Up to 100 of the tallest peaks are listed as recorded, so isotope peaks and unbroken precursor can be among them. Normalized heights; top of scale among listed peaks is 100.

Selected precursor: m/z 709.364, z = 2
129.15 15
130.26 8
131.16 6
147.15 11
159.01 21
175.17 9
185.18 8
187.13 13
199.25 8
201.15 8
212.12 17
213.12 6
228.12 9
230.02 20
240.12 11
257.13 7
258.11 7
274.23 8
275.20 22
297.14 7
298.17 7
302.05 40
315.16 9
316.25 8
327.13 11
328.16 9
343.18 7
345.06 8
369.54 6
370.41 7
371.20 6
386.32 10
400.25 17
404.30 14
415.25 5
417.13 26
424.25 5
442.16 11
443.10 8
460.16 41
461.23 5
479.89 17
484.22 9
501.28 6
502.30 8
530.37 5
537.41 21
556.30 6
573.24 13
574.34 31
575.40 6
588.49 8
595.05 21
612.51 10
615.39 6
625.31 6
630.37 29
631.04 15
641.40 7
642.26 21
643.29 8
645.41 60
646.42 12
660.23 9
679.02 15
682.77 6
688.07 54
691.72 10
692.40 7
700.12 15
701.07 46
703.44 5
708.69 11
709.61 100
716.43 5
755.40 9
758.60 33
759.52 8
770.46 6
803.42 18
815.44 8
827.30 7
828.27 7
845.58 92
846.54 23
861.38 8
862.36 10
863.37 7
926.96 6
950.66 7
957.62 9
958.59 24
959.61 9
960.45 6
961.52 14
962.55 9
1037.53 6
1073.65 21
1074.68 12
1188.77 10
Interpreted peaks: 147.15 [y1 +K], 275.20 [y2 +K], 404.30 [y3 +E], 574.34 [y5 +GI], 645.41 [y6 +A], 758.60 [y7 +I], 845.58 [y8 +S], 958.59 [y9 +L], 479.89 [y9++], 1073.65 [y10 +D], 537.41 [y10++], 1188.77 [y11 +D], 595.05 [y11++], 630.37 [y12++ +A], 159.01 [b1 +[Carbamyl]-D], 230.02 [b2 +A], 345.06 [b3 +D], 460.16 [b4 +D], 573.24 [b5 +L], 660.23 [b6 +S], 129.15 [y1-H2O], 257.13 [y2-H2O], 212.12 [b2-H2O], 327.13 [b3-H2O], 442.16 [b4-H2O], 642.26 [b6-H2O], 755.40 [b7-H2O], 827.30 [b8-NH3], 461.23 [b4 isotope], 575.40 [y5 isotope], 643.29 [b6-H2O isotope], 646.42 [y6 isotope], 759.52 [y7 isotope], 846.54 [y8 isotope], 959.61 [y9 isotope], 1074.68 [y10 isotope]
Assignment: [Carbamyl]-DADDLSIAGIEKK
Probability correct: 0.75
Measured neutral mass: 1416.713 Da

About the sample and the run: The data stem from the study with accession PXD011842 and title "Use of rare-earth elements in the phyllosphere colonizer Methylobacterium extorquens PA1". The sample comes from Methylorubrum extorquens PA1. Recorded for this sample: strain: PA1; material: bacterial cells; setting: in planta (Arabidopsis thaliana phyllosphere). The peptides come from proteins digested with trypsin. MS/MS on Orbitrap Fusion, fragmentation by HCD. Low-resolution MS/MS; allow 0.5 m/z on fragment masses.